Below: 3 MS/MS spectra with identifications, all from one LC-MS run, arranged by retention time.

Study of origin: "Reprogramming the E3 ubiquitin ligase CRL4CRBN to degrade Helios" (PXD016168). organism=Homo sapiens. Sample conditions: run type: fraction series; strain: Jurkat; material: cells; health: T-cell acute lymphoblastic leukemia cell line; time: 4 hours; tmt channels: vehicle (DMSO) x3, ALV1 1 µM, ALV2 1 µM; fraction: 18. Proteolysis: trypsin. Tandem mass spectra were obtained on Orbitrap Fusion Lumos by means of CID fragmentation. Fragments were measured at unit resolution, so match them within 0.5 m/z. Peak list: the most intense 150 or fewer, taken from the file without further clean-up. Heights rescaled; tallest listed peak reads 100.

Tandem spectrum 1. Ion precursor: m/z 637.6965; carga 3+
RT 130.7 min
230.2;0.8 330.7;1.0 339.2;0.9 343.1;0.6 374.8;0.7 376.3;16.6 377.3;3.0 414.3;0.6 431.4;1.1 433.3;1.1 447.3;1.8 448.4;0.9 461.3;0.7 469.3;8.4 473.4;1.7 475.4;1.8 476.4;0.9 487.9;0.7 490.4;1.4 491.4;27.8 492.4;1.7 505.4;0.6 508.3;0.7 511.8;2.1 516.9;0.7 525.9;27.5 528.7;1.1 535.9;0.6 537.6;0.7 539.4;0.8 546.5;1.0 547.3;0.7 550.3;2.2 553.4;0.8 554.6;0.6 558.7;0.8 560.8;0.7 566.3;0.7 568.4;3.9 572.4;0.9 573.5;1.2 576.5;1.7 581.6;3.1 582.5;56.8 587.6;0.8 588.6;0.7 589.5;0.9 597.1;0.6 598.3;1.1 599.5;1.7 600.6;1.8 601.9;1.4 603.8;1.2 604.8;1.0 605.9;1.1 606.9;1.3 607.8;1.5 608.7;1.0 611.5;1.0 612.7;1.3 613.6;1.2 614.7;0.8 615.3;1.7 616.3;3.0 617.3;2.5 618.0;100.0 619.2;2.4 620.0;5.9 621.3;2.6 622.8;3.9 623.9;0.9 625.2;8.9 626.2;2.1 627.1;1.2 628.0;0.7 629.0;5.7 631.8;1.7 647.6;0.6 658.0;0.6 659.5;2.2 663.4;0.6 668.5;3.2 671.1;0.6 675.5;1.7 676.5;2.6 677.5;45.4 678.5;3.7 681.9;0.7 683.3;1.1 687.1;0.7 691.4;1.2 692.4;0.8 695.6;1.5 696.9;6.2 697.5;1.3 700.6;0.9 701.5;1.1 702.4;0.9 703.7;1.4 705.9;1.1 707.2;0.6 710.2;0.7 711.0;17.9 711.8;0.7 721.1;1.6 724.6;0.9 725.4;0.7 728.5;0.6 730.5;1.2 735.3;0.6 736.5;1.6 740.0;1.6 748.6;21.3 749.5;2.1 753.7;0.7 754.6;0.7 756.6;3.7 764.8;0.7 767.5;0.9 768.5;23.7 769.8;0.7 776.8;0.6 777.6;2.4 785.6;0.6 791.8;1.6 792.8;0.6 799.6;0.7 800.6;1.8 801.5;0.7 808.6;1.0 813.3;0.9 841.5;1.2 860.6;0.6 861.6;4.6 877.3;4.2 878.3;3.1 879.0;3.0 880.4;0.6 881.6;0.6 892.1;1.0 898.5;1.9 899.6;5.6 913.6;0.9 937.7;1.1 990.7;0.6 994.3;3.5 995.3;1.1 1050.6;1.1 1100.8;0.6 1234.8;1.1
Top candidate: [TMT6plex]-QHAEIEILAWDK[TMT6plex] (confidence 99%)
Modifications: a TMT 6/10/11-plex tag on the N-terminus and a TMT 6/10/11-plex tag on K12 | Taxon: Homo sapiens
Marked peaks: b(9)^2 (618.0) | b(8)^2 (582.5) | y(3) (677.5) | y(2) (491.4) | b(7)^2 (525.9) | b(11)^2 or y(11)-18^2 (768.5) | y(4) (748.6) | b(10)^2 (711.0) | y(1) (376.3) | b(6)^2 (469.3) | y(5) (861.6) | y(1) M+1 (377.3) | y(11)^2 (777.6) | y(3)-18 (659.5) | y(4) M+1 (749.5) | y(2) M+1 (492.4)

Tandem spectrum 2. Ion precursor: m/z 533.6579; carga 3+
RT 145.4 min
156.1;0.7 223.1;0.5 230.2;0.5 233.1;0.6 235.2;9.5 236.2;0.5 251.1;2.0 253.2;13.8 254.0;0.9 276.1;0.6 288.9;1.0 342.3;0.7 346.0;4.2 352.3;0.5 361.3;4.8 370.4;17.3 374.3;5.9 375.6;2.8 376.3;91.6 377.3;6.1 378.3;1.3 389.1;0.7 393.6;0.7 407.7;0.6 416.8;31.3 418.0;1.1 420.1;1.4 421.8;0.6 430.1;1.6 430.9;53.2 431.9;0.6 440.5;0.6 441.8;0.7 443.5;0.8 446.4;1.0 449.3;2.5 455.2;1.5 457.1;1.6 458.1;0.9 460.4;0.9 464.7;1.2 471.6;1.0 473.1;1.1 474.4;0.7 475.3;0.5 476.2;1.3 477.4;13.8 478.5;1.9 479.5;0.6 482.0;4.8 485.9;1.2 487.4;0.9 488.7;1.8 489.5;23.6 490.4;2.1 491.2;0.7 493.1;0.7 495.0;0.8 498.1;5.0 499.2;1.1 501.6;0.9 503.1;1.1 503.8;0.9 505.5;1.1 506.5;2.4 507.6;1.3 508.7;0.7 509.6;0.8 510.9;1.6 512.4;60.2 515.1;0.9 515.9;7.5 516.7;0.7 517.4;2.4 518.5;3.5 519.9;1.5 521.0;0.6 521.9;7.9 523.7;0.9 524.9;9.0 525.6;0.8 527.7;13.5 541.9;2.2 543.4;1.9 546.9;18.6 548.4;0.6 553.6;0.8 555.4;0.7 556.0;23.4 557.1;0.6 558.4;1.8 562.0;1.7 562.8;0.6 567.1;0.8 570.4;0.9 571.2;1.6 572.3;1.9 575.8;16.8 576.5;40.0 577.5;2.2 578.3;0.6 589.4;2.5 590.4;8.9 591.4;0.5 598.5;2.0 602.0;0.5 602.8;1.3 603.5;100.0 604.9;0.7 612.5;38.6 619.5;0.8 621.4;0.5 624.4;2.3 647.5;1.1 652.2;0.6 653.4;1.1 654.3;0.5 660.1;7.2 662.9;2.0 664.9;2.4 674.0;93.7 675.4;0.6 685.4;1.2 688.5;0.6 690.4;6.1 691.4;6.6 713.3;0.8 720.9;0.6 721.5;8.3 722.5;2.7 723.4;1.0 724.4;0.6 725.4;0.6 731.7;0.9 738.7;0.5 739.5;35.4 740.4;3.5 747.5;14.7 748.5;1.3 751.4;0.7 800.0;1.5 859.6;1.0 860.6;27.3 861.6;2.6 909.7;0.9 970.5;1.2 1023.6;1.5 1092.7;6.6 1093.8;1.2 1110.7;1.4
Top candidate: [TMT6plex]-VTIM[Oxidation]GIYSIK[TMT6plex] (confidence 99%)
Modifications: a TMT 6/10/11-plex tag on the N-terminus, oxidation on M4 and a TMT 6/10/11-plex tag on K10 | Taxon: Homo sapiens
Marked peaks: b(9)-18^2 (603.5) | y(1) (376.3) | b(7)^2 (512.4) | b(6)^2 (430.9) | y(3) (576.5) | b(9)^2 (612.5) | y(4) (739.5) | b(6) (860.6) | y(2) (489.5) | b(8)^2 (556.0) | b(8)-18^2 (546.9) | y(4)^2 (370.4) | b(5) (747.5) | precursor-18^3 (527.7) | y(4)-18 (721.5) | b(8)-18 (1092.7) | b(4) (690.4) | y(1) M+1 (377.3) | b(5)^2 (374.3) | y(4) M+1 (740.4) | b(6) M+1 (861.6) | y(3) M+1 (577.5) | y(2) M+1 (490.4) | b(5) M+1 (748.5) | b(8)-18 M+1 (1093.8)

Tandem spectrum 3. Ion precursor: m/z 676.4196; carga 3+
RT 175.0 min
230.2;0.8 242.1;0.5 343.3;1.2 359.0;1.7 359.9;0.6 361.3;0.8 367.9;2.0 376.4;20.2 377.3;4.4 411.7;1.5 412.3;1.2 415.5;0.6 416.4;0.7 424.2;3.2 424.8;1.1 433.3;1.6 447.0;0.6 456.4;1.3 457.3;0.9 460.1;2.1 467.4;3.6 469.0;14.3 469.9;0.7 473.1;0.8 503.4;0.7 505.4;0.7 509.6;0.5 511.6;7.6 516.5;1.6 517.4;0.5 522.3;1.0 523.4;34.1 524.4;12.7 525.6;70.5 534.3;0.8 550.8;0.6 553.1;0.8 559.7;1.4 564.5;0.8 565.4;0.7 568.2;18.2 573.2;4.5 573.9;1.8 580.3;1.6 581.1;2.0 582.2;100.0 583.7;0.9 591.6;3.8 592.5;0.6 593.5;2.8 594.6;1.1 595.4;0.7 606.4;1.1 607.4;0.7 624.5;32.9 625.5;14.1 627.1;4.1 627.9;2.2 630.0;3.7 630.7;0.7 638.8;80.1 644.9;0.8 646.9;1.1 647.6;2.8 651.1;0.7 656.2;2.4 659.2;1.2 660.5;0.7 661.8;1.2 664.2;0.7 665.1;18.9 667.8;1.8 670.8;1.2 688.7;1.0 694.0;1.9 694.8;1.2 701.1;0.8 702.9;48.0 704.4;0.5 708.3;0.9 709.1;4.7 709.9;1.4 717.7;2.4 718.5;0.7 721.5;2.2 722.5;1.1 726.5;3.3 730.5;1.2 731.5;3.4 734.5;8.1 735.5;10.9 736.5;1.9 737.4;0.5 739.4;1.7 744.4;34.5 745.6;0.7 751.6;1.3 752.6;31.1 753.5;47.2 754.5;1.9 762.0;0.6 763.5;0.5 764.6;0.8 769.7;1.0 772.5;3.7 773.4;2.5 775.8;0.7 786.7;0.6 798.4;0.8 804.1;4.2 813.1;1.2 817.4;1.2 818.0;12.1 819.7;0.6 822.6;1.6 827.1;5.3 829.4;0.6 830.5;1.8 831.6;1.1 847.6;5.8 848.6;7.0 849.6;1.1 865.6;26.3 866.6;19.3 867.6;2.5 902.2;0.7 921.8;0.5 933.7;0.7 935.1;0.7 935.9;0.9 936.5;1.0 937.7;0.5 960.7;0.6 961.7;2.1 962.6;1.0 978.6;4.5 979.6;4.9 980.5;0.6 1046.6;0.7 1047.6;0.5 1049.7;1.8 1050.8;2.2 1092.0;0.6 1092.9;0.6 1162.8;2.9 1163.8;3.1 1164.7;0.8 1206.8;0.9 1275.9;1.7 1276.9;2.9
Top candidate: [TMT6plex]-LIHQTNLILQTFK[TMT6plex] (confidence 99%)
Modifications: a TMT 6/10/11-plex tag on the N-terminus and a TMT 6/10/11-plex tag on K13 | Taxon: Homo sapiens
Marked peaks: b(8)^2 (582.2) | b(9)^2 (638.8) | b(7)^2 (525.6) | y(2) (523.4) | y(3) (624.5) | y(4) (752.6) | y(5) (865.6) | y(1) (376.4) | b(6)^2 (469.0) | y(3) M+1 (625.5) | y(2) M+1 (524.4) | y(4)-17 (735.5) | y(4)-18 (734.5) | y(5)-17 (848.6) | y(5)-18 (847.6) | y(10)-18^2 (709.1) | y(6) (978.6) | y(1) M+1 (377.3) | b(8) (1162.8) | b(3) (593.5) | b(4) (721.5) | y(6)-17 (961.7) | y(4)-17 M+1 (736.5) | b(4) M+1 (722.5) | b(3) M+1 (594.6) | y(5)-17 M+1 (849.6) | y(6)-17 M+1 (962.6)